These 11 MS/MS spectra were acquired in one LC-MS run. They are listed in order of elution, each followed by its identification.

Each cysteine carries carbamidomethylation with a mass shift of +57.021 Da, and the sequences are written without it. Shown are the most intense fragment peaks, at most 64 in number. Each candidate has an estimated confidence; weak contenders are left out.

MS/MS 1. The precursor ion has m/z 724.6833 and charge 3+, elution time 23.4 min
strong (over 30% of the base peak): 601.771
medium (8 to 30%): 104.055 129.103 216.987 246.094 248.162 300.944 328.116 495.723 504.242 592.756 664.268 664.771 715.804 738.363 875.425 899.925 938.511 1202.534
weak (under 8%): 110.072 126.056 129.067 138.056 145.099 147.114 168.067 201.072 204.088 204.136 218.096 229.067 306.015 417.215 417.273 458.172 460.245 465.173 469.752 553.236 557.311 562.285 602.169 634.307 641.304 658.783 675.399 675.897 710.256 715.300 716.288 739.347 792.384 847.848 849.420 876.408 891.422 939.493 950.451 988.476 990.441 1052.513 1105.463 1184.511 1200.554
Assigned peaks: 147.114 = y1, 938.511 = y8, 469.752 = y8 2+, 634.307 = y11 2+, 792.384 = y14 2+, 849.420 = y15 2+, 899.925 = y16 2+, 950.451 = y17 2+, 129.067 = b2, 129.103 = y1-H2O, 891.422 = y16-NH3 2+
Ranking: {"AGGSTTNTNTNTNPTSNKTYK": "probable"}
Formula: C87H142N28O37
Calculated monoisotopic mass: 2171.0091 Da
Backbone bonds with an ion: 8 of 20
Measured neutral mass: 2171.028 Da

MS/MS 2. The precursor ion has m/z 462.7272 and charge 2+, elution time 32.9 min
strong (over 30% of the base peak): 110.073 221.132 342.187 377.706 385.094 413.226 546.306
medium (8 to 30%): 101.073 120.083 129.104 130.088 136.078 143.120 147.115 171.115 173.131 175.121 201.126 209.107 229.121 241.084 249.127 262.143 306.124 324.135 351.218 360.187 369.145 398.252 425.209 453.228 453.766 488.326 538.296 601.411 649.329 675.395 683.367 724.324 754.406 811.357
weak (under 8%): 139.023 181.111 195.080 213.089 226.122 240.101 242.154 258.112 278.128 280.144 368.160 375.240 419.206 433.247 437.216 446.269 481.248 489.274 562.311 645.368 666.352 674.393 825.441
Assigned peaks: 147.115 = y1, 724.324 = y6, 811.357 = y7, 201.126 = b2, 130.088 = y1-NH3, 173.131 = a2, 120.083 = imm. F
Ranking: {"ISDEDFAK": "probable"}
Formula: C40H61N9O16
Calculated monoisotopic mass: 923.4236 Da
Backbone bonds with an ion: 3 of 7
Measured neutral mass: 923.440 Da

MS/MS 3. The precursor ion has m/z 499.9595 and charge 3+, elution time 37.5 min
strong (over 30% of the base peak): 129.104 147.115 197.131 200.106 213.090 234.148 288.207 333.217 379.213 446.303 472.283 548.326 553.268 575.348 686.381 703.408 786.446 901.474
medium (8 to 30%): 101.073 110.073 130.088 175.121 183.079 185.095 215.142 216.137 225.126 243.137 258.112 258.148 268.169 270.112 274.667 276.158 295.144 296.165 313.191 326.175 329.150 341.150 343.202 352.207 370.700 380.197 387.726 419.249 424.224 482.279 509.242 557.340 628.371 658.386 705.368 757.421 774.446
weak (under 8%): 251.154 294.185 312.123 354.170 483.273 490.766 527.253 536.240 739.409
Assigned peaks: 175.121 = y1, 548.326 = y4, 274.667 = y4 2+, 628.371 = y10 2+, 419.249 = y10 3+, 243.137 = b2, 380.197 = b3, 225.126 = b2-H2O, 705.368 = b6-H2O, 215.142 = a2, 110.073 = imm. H
Ranking: {"LEHLETVKPLYR": "probable"}
Formula: C69H112N18O19
Calculated monoisotopic mass: 1496.8351 Da
Backbone bonds with an ion: 4 of 11
Measured neutral mass: 1496.857 Da

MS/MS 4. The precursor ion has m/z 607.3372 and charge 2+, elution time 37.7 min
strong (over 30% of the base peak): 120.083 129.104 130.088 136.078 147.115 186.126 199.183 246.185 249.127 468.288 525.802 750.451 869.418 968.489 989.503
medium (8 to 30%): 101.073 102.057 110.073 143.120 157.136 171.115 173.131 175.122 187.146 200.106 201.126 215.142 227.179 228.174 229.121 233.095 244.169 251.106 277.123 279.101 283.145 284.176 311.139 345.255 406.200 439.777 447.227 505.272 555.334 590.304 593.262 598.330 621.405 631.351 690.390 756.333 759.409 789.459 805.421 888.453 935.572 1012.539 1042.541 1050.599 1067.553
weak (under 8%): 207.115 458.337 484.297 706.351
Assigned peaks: 147.115 = y1, 246.185 = y2, 345.255 = y3, 458.337 = y4, 621.405 = y5, 750.451 = y6, 439.777 = y7 2+, 935.572 = y8, 468.288 = y8 2+, 1050.599 = y9, 525.802 = y9 2+, 279.101 = b2, 593.262 = b5, 756.333 = b6, 869.418 = b7, 968.489 = b8, 1067.553 = b9, 129.104 = y1-H2O, 130.088 = y1-NH3, 228.174 = y2-H2O, 251.106 = a2, 598.330 = parent-H2O 2+, 186.126 = GK internal, 406.200 = EYL internal, 505.272 = EYLV internal, 102.057 = imm. E, 136.078 = imm. Y
Ranking: {"YDGKEYLVVK": "secure"}
Formula: C57H88N12O17
Calculated monoisotopic mass: 1212.6390 Da
Backbone bonds with an ion: 9 of 9
Measured neutral mass: 1212.660 Da

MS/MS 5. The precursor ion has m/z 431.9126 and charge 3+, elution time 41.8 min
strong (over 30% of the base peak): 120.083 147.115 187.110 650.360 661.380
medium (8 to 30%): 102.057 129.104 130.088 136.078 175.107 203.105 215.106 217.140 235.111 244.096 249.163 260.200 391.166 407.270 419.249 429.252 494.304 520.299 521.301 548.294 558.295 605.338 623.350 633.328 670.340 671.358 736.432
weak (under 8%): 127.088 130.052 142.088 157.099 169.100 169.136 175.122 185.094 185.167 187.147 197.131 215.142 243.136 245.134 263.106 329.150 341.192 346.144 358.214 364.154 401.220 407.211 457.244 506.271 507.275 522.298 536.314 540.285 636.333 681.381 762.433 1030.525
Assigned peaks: 147.115 = y1, 260.200 = y2, 407.270 = y3, 494.304 = y4, 623.350 = y5, 736.432 = y6, 358.214 = b3, 429.252 = b4, 558.295 = b5, 129.104 = y1-H2O, 130.088 = y1-NH3, 605.338 = y5-H2O, 540.285 = b5-H2O, 329.150 = QAE internal, 346.144 = ESF-H2O internal, 364.154 = ESF internal, 102.057 = imm. E, 120.083 = imm. F
Ranking: {"KTQAEIESFIK": "secure"}
Formula: C58H96N14O19
Calculated monoisotopic mass: 1292.6976 Da
Backbone bonds with an ion: 8 of 10
Measured neutral mass: 1292.716 Da
Likely also present: TTIEIMR (2+), giving 175.122 = y1, 203.105 = b2, 419.249 = y3, 548.294 = y4, 661.380 = y5, 762.433 = y6

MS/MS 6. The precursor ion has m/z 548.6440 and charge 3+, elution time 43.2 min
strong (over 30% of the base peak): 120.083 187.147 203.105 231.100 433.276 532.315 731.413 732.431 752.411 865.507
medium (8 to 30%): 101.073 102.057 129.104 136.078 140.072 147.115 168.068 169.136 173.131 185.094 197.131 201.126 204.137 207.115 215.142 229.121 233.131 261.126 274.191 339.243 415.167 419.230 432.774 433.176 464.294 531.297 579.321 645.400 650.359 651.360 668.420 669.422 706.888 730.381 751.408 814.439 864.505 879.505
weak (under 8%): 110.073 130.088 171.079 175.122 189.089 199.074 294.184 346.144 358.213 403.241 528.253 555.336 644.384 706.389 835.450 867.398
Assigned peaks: 175.122 = y1, 274.191 = y2, 403.241 = y3, 531.297 = y4, 644.384 = y5, 731.413 = y6, 651.360 = y11 2+, 215.142 = b2, 814.439 = b7, 706.389 = y12-H2O 2+, 706.888 = y12-NH3 2+, 197.131 = b2-H2O, 187.147 = a2, 101.073 = imm. Q, 102.057 = imm. E
Ranking: {"TIQDKDLVSIQEVR": "secure"}
Formula: C70H122N20O25
Calculated monoisotopic mass: 1642.8890 Da
Backbone bonds with an ion: 9 of 13
Measured neutral mass: 1642.910 Da

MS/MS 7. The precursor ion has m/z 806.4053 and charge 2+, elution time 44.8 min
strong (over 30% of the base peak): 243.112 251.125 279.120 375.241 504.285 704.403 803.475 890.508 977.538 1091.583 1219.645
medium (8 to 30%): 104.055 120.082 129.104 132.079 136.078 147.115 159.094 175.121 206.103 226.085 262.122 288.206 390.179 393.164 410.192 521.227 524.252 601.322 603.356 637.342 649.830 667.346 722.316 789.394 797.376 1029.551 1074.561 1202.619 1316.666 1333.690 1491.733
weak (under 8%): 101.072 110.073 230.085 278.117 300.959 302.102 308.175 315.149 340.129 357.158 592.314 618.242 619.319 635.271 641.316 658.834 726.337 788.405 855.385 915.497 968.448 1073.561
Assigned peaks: 175.121 = y1, 288.206 = y2, 375.241 = y3, 504.285 = y4, 603.356 = y5, 704.403 = y6, 803.475 = y7, 890.508 = y8, 977.538 = y9, 1091.583 = y10, 1219.645 = y11, 1333.690 = y12, 667.346 = y12 2+, 279.120 = b2, 393.164 = b3, 521.227 = b4, 635.271 = b5, 1074.561 = y10-NH3, 1202.619 = y11-NH3, 601.322 = y11-H2O 2+, 1316.666 = y12-NH3, 658.834 = y12-NH3 2+, 618.242 = b5-NH3, 251.125 = a2, 243.112 = NQ internal, 262.122 = FN internal, 357.158 = NQN internal, 390.179 = FNQ internal, 101.072 = imm. Q, 104.055 = imm. M, 120.082 = imm. F
Ranking: {"MFNQNSSVTVESLR": "secure"}
Formula: C67H110N20O24S
Calculated monoisotopic mass: 1610.7723 Da
Backbone bonds with an ion: 12 of 13
Measured neutral mass: 1610.796 Da

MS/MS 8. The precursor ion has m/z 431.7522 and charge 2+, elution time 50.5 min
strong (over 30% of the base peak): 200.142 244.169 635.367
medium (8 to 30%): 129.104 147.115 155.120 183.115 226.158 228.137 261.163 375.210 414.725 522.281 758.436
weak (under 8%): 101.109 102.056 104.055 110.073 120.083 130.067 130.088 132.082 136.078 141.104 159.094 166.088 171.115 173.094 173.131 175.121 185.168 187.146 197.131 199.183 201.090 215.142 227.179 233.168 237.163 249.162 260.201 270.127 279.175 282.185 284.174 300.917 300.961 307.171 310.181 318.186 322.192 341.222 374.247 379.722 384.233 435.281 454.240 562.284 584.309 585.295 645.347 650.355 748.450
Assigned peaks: 147.115 = y1, 244.169 = y2, 375.210 = y3, 522.281 = y4, 635.367 = y5, 318.186 = y5 2+, 748.450 = y6, 228.137 = b2, 341.222 = b3, 129.104 = y1-H2O, 130.088 = y1-NH3, 226.158 = y2-H2O, 200.142 = a2, 199.183 = IL-CO internal, 227.179 = IL internal, 233.168 = LF-CO internal, 261.163 = LF internal, 374.247 = ILF internal, 101.109 = imm. K, 104.055 = imm. M, 120.083 = imm. F
Ranking: {"NILFMPK": "secure"}
Formula: C41H67N9O9S
Calculated monoisotopic mass: 861.4782 Da
Backbone bonds with an ion: 6 of 6
Measured neutral mass: 861.490 Da

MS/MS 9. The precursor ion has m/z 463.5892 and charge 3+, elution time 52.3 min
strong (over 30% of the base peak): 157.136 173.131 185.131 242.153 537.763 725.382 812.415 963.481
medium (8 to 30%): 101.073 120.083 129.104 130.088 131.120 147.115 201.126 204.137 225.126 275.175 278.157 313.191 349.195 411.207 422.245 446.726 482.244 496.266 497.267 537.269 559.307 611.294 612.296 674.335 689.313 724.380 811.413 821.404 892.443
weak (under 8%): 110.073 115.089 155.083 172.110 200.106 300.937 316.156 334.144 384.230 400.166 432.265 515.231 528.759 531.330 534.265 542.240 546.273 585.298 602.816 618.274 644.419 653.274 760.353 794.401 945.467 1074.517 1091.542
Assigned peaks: 147.115 = y1, 204.137 = y2, 275.175 = y3, 422.245 = y4, 559.307 = y5, 674.335 = y6, 821.404 = y7, 411.207 = y7 2+, 892.443 = y8, 446.726 = y8 2+, 963.481 = y9, 482.244 = y9 2+, 1091.542 = y10, 546.273 = y10 2+, 602.816 = y11 2+, 185.131 = b2, 129.104 = y1-H2O, 130.088 = y1-NH3, 945.467 = y9-H2O, 1074.517 = y10-NH3, 537.269 = y10-H2O 2+, 537.763 = y10-NH3 2+, 157.136 = a2, 172.110 = QA-CO internal, 200.106 = QA internal, 242.153 = LQ internal, 313.191 = ALQ internal, 334.144 = AFD internal, 384.230 = ALQA internal, 400.166 = FDH internal, 101.073 = imm. Q, 110.073 = imm. H, 120.083 = imm. F
Ranking: {"LALQAAFDHFAGK": "secure"}
Formula: C65H97N17O17
Calculated monoisotopic mass: 1387.7248 Da
Backbone bonds with an ion: 11 of 12
Measured neutral mass: 1387.746 Da
Likely also present: ISLDFAMK (2+), giving 201.126 = b2, 278.157 = y2, 349.195 = y3, 496.266 = y4, 611.294 = y5, 724.380 = y6, 811.413 = y7

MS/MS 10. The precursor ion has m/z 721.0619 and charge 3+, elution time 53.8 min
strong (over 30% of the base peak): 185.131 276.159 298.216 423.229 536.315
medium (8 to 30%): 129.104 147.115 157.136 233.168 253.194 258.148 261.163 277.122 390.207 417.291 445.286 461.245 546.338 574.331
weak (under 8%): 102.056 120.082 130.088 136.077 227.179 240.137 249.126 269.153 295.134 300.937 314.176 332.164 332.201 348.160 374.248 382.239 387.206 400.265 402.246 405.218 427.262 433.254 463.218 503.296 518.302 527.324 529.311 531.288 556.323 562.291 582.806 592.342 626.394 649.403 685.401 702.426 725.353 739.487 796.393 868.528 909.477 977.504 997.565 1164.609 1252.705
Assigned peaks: 147.115 = y1, 463.218 = y4, 562.291 = y5, 725.353 = y6, 796.393 = y7, 909.477 = y8, 1164.609 = y11, 582.806 = y11 2+, 527.324 = b5, 626.394 = b6, 739.487 = b7, 868.528 = b8, 997.565 = b9, 1252.705 = b12, 129.104 = y1-H2O, 130.088 = y1-NH3, 102.056 = imm. E, 136.077 = imm. Y
Ranking: {"KIDGIVLEEPSALAYVSNDK": "probable"}
Formula: C96H157N23O33
Calculated monoisotopic mass: 2160.1314 Da
Backbone bonds with an ion: 11 of 19
Measured neutral mass: 2160.164 Da

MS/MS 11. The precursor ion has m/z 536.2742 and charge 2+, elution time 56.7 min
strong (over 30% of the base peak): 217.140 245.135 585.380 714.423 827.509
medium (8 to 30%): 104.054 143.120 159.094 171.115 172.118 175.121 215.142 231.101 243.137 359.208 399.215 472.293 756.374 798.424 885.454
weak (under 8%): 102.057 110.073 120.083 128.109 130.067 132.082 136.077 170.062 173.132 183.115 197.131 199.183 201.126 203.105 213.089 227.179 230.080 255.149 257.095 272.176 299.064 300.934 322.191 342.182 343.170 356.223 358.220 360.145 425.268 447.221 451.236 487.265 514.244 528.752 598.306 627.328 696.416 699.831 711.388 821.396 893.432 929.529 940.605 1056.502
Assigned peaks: 175.121 = y1, 322.191 = y2, 451.236 = y3, 598.306 = y4, 711.388 = y5, 798.424 = y6, 885.454 = y7, 102.057 = imm. E, 120.083 = imm. F, 159.094 = imm. W
Ranking: {"WSSLFEFR": "probable"}
Formula: C52H70N12O13
Calculated monoisotopic mass: 1070.5185 Da
Backbone bonds with an ion: 7 of 7
Measured neutral mass: 1070.534 Da
Likely also present: MILEILSPR (2+), giving 245.135 = b2, 272.176 = y2, 358.220 = b3, 359.208 = y3, 472.293 = y4, 487.265 = b4, 585.380 = y5, 714.423 = y6, 827.509 = y7

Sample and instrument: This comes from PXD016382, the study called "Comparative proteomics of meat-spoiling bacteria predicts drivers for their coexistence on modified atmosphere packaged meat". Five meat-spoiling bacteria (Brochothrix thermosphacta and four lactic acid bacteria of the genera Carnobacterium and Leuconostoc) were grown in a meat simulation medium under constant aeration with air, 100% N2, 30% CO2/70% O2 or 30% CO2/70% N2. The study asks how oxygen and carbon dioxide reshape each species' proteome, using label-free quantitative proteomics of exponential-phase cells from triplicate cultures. The proteins underwent trypsin digestion. Mass spectrometer Q Exactive HF-X, fragmentation HCD.